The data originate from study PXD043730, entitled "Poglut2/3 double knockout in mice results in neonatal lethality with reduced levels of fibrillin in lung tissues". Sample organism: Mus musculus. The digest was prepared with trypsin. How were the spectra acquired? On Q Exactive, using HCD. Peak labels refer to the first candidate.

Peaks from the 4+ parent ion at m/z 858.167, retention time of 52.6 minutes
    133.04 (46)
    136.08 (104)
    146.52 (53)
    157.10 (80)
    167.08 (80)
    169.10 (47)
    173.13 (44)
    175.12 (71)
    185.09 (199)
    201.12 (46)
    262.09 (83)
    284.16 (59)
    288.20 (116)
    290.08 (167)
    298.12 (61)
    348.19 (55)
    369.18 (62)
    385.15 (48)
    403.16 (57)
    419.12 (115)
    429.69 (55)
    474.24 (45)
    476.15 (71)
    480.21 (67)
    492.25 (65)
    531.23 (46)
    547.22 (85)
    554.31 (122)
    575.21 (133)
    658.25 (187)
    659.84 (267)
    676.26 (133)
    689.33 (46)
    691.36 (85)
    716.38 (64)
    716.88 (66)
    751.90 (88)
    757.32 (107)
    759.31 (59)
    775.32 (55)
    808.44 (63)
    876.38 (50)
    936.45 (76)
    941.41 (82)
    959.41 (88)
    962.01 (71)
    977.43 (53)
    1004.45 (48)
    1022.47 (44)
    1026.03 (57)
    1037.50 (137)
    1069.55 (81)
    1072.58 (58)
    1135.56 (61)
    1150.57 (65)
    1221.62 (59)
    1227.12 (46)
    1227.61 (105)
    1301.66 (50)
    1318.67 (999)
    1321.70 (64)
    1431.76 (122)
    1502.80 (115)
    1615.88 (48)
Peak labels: 175.12 -> y1, 288.20 -> y2, 554.31 -> y4, 691.36 -> y5, 936.45 -> y7, 1037.50 -> y8, 1150.57 -> y9, 1221.62 -> y10, 1318.67 -> y11, 659.84 -> y11^2, 1431.76 -> y12, 716.38 -> y12^2, 1502.80 -> y13, 751.90 -> y13^2, 1615.88 -> y14, 808.44 -> y14^2, 962.01 -> y17^2, 1026.03 -> y19^2, 1069.55 -> y20^2, 1227.12 -> y23^2, 290.08 -> b2, 419.12 -> b3, 476.15 -> b4, 575.21 -> b5, 676.26 -> b6, 775.32 -> b7, 876.38 -> b8, 977.43 -> b9, 1301.66 -> y11-17, 658.25 -> b6-18, 757.32 -> b7-18, 959.41 -> b9-18, 133.04 -> a1, 262.09 -> a2, 547.22 -> a5, 157.10 -> int GV, 167.08 -> int PS-18, 169.10 -> int PA, 173.13 -> int VT-28, 185.09 -> int PS, 201.12 -> int VT, 348.19 -> int YLA, 403.16 -> int PSMS, 136.08 -> Imm-Y, 716.88 -> y12^2 iso1, 1227.61 -> y23^2 iso1
Plausible peptides:
  C[Carbamidomethyl]EEGVTVTTPSMSGAGSYLALPALTNMHHELR (confidence 99%)
Modifications: carbamidomethylation on C1; Cleavages seen: 23 of 31; Protein's organism: Mus musculus; Measured neutral mass: 3428.639 Da; Order not fixed by the main ion series: C1-E2, P10-M12, G14-A15, G16-Y18, N26-M27, H29-E30